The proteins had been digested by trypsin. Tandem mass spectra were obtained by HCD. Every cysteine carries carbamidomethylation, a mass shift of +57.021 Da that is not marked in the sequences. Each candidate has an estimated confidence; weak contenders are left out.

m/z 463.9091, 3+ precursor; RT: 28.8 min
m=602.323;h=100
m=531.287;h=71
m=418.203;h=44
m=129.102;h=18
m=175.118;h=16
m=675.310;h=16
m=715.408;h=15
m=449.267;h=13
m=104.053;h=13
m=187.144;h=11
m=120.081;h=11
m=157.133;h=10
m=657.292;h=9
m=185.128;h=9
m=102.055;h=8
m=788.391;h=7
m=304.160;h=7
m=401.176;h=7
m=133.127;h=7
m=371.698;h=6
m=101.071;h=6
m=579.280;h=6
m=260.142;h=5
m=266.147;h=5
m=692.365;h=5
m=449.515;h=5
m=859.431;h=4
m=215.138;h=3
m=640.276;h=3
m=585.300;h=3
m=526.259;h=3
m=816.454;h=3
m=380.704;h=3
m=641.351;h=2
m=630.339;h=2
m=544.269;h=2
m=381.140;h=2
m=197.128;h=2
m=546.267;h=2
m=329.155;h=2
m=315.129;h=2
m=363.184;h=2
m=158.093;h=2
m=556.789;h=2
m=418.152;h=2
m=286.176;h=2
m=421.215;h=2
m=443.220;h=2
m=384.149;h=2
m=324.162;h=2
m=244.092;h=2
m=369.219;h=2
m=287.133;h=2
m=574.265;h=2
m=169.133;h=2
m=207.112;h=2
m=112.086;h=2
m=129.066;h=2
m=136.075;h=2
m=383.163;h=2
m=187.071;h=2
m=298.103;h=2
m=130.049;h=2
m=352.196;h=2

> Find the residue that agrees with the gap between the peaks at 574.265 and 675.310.
Taking the difference yields 101.045, in agreement with threonine (T), residue mass 101.048.

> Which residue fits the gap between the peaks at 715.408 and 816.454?
The gap equals 101.046 and corresponds to threonine (T), which has a residue mass of 101.048.

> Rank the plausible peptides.
MKQGETLALNER
Confidence: 98%

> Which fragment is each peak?
175.118 y1 +R
304.160 y2 +E
418.203 y3 +N
531.287 y4 +L
266.147 y4^2
602.323 y5 +A
715.408 y6 +L
816.454 y7 +T
260.142 b2 +MK
574.265 b5 +QGE
675.310 b6 +T
788.391 b7 +L
859.431 b8 +A
158.093 y1-NH3
287.133 y2-NH3
401.176 y3-NH3
585.300 y5-NH3
556.789 y10-H2O^2
329.155 b6-H2O^2
421.215 b8-H2O^2
546.267 a5
157.133 internal LA-CO
185.128 internal LA
187.071 internal GE
187.144 internal TL-CO
197.128 internal TL-H2O
215.138 internal TL
244.092 internal NE
286.176 internal TLA
315.129 internal QGE
443.220 internal KQGE
101.071 immonium Q
102.055 immonium E
104.053 immonium M
112.086 immonium R-NH3

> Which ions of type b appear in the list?
b2, b5, b6, b7 and b8.

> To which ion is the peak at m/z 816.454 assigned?
The identity of the m/z 816.454 peak is y7: the last 7 residues (TLALNER), charge 1+.